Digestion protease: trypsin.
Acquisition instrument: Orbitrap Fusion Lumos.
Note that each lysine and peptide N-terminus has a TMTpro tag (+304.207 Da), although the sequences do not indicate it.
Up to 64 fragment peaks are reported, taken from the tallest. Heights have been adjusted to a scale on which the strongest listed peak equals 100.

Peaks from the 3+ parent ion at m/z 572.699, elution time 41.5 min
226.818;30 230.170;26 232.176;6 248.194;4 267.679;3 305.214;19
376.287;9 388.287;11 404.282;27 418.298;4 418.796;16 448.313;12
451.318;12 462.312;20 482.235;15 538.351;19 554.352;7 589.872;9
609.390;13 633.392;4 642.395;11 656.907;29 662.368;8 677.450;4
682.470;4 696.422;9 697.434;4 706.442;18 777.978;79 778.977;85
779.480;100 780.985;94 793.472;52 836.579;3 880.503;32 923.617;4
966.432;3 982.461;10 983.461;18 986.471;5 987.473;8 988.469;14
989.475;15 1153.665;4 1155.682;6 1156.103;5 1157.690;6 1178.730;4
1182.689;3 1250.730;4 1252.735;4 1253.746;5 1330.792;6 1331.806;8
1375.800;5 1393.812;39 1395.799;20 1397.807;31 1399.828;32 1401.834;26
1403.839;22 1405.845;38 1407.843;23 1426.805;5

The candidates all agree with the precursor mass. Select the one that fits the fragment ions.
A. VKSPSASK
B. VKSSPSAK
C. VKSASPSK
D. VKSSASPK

VKSPSASK (A). How many b and y ions does each candidate match? 16 for A, 13 for B, 13 for C and 11 for D.

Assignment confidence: near certain, 99%
What each peak is:
793.472,y5+
880.503,y6+
656.907,y7++
404.282,b1+
462.312,b3++
305.214,intact tag
538.351,y2+
418.796,b2++
609.390,y3+
451.318,y1+
589.872,b6++
376.287,a1+
696.422,y4+
554.352,b5++
633.392,b7++
923.617,b3+
1178.730,b6+
836.579,b2+